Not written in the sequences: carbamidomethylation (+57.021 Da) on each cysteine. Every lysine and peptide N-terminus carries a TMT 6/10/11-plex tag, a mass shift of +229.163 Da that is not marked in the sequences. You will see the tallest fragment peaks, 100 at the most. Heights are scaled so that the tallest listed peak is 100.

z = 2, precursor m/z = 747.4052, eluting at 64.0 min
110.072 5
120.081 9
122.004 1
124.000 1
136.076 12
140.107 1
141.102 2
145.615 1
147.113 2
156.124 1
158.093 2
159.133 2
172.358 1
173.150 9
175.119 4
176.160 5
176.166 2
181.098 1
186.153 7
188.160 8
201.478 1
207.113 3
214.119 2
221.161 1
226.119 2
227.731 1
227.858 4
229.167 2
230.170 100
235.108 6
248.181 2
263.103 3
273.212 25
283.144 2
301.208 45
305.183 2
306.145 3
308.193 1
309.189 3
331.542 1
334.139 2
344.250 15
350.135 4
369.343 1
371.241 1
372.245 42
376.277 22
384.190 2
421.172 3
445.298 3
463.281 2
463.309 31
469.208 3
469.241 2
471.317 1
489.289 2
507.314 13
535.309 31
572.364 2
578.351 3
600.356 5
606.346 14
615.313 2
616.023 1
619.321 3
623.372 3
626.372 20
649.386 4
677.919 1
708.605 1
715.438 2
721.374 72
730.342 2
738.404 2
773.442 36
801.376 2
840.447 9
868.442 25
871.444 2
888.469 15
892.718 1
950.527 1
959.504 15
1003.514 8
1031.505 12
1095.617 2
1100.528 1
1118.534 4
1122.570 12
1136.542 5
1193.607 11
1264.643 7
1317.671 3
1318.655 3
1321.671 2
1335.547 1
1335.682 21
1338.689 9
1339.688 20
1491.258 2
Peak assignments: 376.277 -> y1 +K; 463.309 -> y2 +S; 626.372 -> y3 +Y; 773.442 -> y4 +F; 888.469 -> y5 +D; 959.504 -> y6 +A; 1122.570 -> y7 +Y; 1193.607 -> y8 +A; 301.208 -> b1 +A; 372.245 -> b2 +A; 535.309 -> b3 +Y; 606.346 -> b4 +A; 721.374 -> b5 +D; 868.442 -> b6 +F; 1031.505 -> b7 +Y; 1118.534 -> b8 +S; 445.298 -> y2-H2O; 871.444 -> y5-NH3; 1100.528 -> b8-H2O; 273.212 -> a1; 344.250 -> a2; 507.314 -> a3; 578.351 -> a4; 840.447 -> a6; 1003.514 -> a7; 738.404 -> precursor-H2O++; 207.113 -> AY-CO internal; 235.108 -> AY internal; 263.103 -> DF internal; 306.145 -> AYA internal; 334.139 -> ADF internal; 350.135 -> YAD internal; 421.172 -> AYAD internal; 120.081 -> immonium F; 136.076 -> immonium Y; 230.170 -> tag ion
Proposed peptides:
#1 AAYADFYSK (confidence 99%)
Modified residues: only the fixed ones; Matched intensity: 76%; Bond coverage: 8 of 8; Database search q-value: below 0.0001; Species: Drosophila melanogaster; Stretches of unproven order: none

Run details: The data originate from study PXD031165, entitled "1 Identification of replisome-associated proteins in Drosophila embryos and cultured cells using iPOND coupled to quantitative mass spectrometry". Taxonomy: Drosophila melanogaster. Sample conditions: extract: iPOND streptavidin pull-down of EdU-labelled nascent chromatin; multiplexed conditions: EdU pulse and thymidine chase replicates. Digested with trypsin. Frag. method: HCD.